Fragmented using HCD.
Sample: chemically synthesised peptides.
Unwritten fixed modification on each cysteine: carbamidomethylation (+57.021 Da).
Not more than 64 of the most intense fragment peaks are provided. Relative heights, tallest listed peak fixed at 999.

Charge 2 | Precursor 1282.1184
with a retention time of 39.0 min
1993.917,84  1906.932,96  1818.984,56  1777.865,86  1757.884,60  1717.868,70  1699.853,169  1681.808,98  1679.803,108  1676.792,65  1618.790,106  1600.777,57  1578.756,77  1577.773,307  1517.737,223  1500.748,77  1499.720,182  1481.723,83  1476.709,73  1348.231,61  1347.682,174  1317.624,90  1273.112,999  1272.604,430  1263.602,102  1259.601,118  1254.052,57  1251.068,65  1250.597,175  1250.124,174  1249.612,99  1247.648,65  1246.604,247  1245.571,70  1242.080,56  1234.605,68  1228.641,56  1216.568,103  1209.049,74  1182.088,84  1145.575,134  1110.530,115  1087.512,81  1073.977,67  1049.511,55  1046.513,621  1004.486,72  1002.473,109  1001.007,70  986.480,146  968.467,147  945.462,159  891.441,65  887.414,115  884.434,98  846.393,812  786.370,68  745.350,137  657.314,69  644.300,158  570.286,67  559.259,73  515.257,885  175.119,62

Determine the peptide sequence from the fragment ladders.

The precursor at m/z 1282.1184, charge 2+, has a neutral mass of 2562.222 Da.

y-ion series, C-terminus onward, starting at 19.018 (water plus a proton):
y1 175.119: +156.101 = R
y? 515.257: +340.138 = an open gap
y? 644.300: +129.043 = E
y? 745.350: +101.050 = T
y? 846.393: +101.043 = T
y? 945.462: +99.069 = V
y? 1046.513: +101.051 = T
y? 1145.575: +99.062 = V
y? 1246.604: +101.029 = T
y? 1476.709: +230.105 = possibly E + T, or M + V (order not shown)
y? 1577.773: +101.064 = T
y? 1906.932: +329.159 = an open gap
Delta (MH+ - last y): 656.30 = an open gap

In the b series, reading runs from the N-terminus and begins at a proton (1.007):
b? 570.286: +569.279 = an open gap
b? 657.314: +87.028 = S
b? 786.370: +129.056 = E
b? 887.414: +101.044 = T
b? 986.480: +99.066 = V
b? 1087.512: +101.032 = T
b? 1216.568: +129.056 = E
b? 1317.624: +101.056 = T
b? 1517.737: +200.113 = possibly L/I + S, or T + V (order not shown)
b? 1618.790: +101.053 = T
b? 1717.868: +99.078 = V

Together the steps give (569.279 Da)SETVTETTVTVTTE(340.138 Da)R, with each open stretch written as its mass.

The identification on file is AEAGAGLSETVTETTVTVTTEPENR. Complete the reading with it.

569.279: AEAGAGL, 569.281 by calculation
340.138: PEN, 340.138 by calculation
The whole peptide comes to 2562.230 Da, against 2562.222 measured.

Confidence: 0.99
Annotated peaks: 175.119 is y1, 515.257 is y4, 570.286 is b7, 644.300 is y5, 657.314 is b8, 745.350 is y6, 786.370 is b9, 846.393 is y7, 887.414 is b10, 945.462 is y8, 968.467 is b11-H2O, 986.480 is b11, 1046.513 is y9, 1087.512 is b12, 1145.575 is y10, 1182.088 is y23++, 1216.568 is b13, 1246.604 is y11, 1273.112 is precursor-H2O++, 1317.624 is b14, 1347.682 is y12, 1476.709 is y13, 1499.720 is b16-H2O, 1517.737 is b16, 1577.773 is y14, 1600.777 is b17-H2O, 1618.790 is b17, 1699.853 is b18-H2O, 1717.868 is b18, 1777.865 is y16, 1906.932 is y17, 1993.917 is y18